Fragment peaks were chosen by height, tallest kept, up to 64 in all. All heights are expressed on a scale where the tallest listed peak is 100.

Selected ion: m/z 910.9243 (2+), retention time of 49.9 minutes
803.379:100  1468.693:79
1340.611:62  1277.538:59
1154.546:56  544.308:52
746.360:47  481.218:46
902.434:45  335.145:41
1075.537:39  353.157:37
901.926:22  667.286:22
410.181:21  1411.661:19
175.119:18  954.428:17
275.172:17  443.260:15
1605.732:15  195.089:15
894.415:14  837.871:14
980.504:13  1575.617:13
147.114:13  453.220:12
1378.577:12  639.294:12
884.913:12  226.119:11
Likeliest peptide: SQHGAWSILC(+57.02)DTPAGAK with a sodium ion in place of a proton (+21.982 Da) (unlocalised)
Chance of being right: 90%
Protein match: Invasion associated locus B family protein (BruAb1_0488, Q57EQ1); Measured neutral mass: 1819.834 Da
Peak identities: 147.114 is y1, 195.089 is int HG, 226.119 is int PAG, 275.172 is y3, 335.145 is b3-H2O, 353.157 is b3, 410.181 is b4, 443.260 is y5, 453.220 is a5, 481.218 is b5, 544.308 is y6, 667.286 is b6, 803.379 is y15^2+, 837.871 is b16^2+, 901.926 is precursor-H2O^2+, 902.434 is precursor-H2O^2+ isotope, 954.428 is y9, 980.504 is b9, 1154.546 is y11, 1277.538 is b11, 1340.611 is y12, 1378.577 is b12, 1411.661 is y13, 1468.693 is y14, 1605.732 is y15

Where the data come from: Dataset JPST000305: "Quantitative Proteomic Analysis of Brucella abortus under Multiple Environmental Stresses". Source species: Brucella abortus. Recorded for this sample: strain: 104-M; material: cells. Digestion: trypsin. These spectra were measured on Q Exactive.